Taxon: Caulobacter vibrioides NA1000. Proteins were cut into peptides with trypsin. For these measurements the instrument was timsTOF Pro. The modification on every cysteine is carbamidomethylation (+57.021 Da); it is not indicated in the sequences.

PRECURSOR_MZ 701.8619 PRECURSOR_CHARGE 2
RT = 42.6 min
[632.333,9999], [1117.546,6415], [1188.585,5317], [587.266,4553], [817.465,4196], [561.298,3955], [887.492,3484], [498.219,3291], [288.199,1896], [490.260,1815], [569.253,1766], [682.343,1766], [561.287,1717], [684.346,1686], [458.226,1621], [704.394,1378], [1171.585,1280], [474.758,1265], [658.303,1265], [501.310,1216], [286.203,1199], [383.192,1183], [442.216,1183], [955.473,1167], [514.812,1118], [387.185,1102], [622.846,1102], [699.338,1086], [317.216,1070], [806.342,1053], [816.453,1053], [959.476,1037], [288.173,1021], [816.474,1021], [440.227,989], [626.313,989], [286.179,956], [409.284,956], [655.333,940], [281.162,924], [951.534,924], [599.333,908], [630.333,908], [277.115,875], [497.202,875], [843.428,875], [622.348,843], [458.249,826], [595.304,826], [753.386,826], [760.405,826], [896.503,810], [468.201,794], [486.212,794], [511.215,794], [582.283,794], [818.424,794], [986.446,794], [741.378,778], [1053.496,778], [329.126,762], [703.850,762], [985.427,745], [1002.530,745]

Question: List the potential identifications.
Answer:
1. TLADN[Deamidated]AIAAASDLR (0.99)

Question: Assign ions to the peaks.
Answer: 288.199 [y2] | 490.260 [y4] | 561.298 [y5] | 632.333 [y6] | 816.453 [y8] | 887.492 [y9] | 1002.530 [y10] | 1117.546 [y11] | 1188.585 [y12] | 286.179 [b3] | 587.266 [b6] | 383.192 [b4-H2O] | 498.219 [b5-H2O] | 569.253 [b6-H2O] | 682.343 [b7-H2O] | 753.386 [b8-H2O] | 387.185 [internal ASDL]

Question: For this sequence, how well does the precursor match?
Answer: Error -0.5 ppm vs. calculated m/z 701.8623.